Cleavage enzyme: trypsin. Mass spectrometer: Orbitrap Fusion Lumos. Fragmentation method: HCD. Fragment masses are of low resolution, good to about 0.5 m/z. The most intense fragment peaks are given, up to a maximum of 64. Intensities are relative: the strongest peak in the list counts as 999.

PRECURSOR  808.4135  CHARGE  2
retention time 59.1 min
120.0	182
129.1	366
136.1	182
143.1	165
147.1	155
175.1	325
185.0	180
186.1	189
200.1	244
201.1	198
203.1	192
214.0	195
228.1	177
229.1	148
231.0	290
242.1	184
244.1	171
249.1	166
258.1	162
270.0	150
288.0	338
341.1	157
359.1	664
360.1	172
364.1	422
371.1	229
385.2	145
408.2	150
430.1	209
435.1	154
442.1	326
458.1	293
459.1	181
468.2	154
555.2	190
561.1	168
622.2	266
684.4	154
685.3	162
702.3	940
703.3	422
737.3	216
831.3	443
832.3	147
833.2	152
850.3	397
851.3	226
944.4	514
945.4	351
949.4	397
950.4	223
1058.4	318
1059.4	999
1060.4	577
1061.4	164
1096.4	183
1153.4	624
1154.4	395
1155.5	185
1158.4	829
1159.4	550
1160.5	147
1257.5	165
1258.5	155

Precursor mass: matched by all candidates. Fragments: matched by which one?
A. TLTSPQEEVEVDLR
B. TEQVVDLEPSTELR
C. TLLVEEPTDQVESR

B: TEQVVDLEPSTELR.

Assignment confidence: near certain, 99%
Fragment annotation:
ion	m/z
y9	1059.4
y6	702.3
y10	1158.4
b3	359.1
y9 13C	1060.4
y10 13C	1159.4
y8	944.4
y7	831.3
y6 13C	703.3
y8 13C	945.4
y2	288.0
y1	175.1
b4	458.1
b2	231.0
a4	430.1
b2-NH3	214.0
a2	203.1
b3 13C	360.1
y11	1257.5
y6-NH3	685.3
b3-H2O	341.1
y11 13C	1258.5
y6-H2O or y12-H2O^2+	684.4
y2-H2O	270.0
y7 13C	832.3